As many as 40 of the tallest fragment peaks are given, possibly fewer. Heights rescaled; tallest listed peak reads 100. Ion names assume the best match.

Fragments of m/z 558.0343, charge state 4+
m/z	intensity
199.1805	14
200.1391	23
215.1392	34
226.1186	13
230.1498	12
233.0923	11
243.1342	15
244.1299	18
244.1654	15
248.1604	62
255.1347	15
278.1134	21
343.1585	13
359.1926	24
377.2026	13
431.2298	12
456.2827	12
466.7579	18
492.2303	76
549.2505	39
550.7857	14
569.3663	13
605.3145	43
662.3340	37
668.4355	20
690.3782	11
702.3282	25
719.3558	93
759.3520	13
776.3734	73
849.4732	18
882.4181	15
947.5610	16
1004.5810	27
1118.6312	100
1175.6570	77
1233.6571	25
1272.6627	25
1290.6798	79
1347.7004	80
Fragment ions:
- y2, 248.16
- y3, 377.20
- y4, 492.23
- y5, 605.31
- y6, 719.36
- y7, 882.42
- b2, 244.13
- b4, 456.28
- b5, 569.37
- b6, 668.44
- b9, 947.56
- b10, 1004.58
- b11, 1118.63
- b12, 1290.68
- b13, 1347.70
- y2-H2O, 230.15
- y3-H2O, 359.19
- y6-NH3, 702.33
- b2-H2O, 226.12
- b12-H2O, 1272.66
- YN internal, 278.11
- NID internal, 343.16
Proposed sequence: KDVLIVHAAGND[Carbamidomethyl]GYNIDETK (prob. 50%); KDVLIVH[Carbamidomethyl]AAGNDGYNIDETK (prob. 15%); KDVLIVHAAGNDGYNID[Carbamidomethyl]ETK (prob. 5%)
The site of the modification is ambiguous.
Measured neutral mass: 2228.108 Da

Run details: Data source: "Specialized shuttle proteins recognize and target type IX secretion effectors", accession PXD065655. Organism of origin: Flavobacterium johnsoniae. Conditions of this sample: strain: CJ1827 (streptomycin-resistant derivative of ATCC 17061); material: cell lysate; medium: Casitone Yeast Extract (CYE); extract: anti-GFP co-immunoprecipitation after DSSO cross-linking. Peptides were generated by digestion with trypsin. Recorded on Q Exactive Plus. The peak lists were processed by MaxQuant, which moves fragments of known charge to their 1+ m/z.